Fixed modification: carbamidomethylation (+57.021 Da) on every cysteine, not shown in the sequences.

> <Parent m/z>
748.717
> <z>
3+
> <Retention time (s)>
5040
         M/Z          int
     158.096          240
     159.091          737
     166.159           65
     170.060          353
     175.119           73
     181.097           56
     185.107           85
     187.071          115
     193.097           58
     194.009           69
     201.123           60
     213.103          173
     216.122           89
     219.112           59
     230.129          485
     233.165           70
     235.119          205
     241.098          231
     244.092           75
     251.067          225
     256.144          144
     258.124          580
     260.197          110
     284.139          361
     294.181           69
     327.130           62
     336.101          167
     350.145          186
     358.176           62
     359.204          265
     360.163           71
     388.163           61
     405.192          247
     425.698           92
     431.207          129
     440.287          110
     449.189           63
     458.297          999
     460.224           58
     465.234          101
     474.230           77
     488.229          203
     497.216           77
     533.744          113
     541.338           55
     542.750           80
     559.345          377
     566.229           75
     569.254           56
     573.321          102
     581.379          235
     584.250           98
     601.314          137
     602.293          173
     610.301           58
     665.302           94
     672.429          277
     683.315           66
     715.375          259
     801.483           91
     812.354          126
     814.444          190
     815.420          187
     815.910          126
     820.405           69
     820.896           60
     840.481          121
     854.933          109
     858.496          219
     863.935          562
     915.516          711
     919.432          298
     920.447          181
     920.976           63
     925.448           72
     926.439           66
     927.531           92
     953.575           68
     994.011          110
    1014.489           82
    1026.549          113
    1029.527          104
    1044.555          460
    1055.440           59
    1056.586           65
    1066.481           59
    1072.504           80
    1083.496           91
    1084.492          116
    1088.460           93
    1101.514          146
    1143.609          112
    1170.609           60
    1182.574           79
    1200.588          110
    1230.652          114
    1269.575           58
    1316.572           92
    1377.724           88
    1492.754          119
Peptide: WAFLPHDFSVEGGELTPTLK
Confidence: 99%
Calculated mass: 2243.1263 Da
Cleavages seen: 15 of 19
Protein: Long chain acyl-coA synthetase (LACS, D7G3S9)
Species: Ectocarpus siliculosus
Residues whose order the peaks leave open: P5-H6, G13-E14, P17-T18, L19-K20
Annotated peaks:
ion	m/z
y2	260.197
y4	458.297
y5	559.345
y6	672.429
y8	858.496
y9	915.516
y10	1044.555
y12	1230.652
y13	1377.724
y14	1492.754
y16 2+	863.935
y18 2+	994.011
y19 2+	1029.527
b2	258.124
b3	405.192
b8	1014.489
b9	1101.514
b10	1200.588
y4-H2O	440.287
y5-H2O	541.338
y8-H2O	840.481
y10-H2O	1026.549
y16-H2O 2+	854.933
b9-H2O	1083.496
b10-H2O	1182.574
a2	230.129
int. EG	187.071
int. AF	219.112
int. PH	235.119
int. EGG	244.092
int. PHD	350.145
int. PHDF	497.216
int. PHDFS	584.250
int. PHDFSV	683.315
Imm-W	159.091
b9-H2O 13C	1084.492

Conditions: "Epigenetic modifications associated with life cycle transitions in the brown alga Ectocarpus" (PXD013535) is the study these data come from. Sample species: Ectocarpus siliculosus. The sample: strain: Ec32; material: histones from isolated nuclei; extract: acid-extracted histones, SDS-PAGE gel band, protease digest. Proteins were proteolysed with trypsin. These are HCD spectra acquired on Q Exactive HF-X.